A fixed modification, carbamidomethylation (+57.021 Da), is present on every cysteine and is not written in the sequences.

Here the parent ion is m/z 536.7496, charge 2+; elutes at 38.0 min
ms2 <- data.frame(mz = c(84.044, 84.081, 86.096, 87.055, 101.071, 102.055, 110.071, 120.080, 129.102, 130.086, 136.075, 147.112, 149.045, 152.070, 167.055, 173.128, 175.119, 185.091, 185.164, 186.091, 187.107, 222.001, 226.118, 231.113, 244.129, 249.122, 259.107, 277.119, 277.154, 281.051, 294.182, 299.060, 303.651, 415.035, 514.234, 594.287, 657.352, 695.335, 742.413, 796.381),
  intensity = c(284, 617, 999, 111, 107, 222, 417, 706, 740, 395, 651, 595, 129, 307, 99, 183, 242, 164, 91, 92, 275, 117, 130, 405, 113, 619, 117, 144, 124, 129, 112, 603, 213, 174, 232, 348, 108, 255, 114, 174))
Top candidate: EFTTGENFK (prob. 99%)
Formula: C48H69N11O17; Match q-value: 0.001; Protein match: Sulfhydryl oxidase 2 (QSOX2, Q6ZRP7); Neutral mass: 1071.485 Da
Identified fragments:
84.04: Imm-E-H2O
84.08: Imm-K-NH3
87.06: Imm-N
102.06: a1
120.08: Imm-F
129.10: y1-H2O
130.09: y1-NH3
147.11: y1
249.12: a2
259.11: b2-H2O
277.12: b2
277.15: y2-NH3
294.18: y2
594.29: y5
695.34: y6
796.38: y7

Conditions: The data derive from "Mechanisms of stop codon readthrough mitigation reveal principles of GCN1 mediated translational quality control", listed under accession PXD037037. The study's record names Caenorhabditis elegans and Homo sapiens. Digestion was done with trypsin. Acquired on Q Exactive HF with HCD.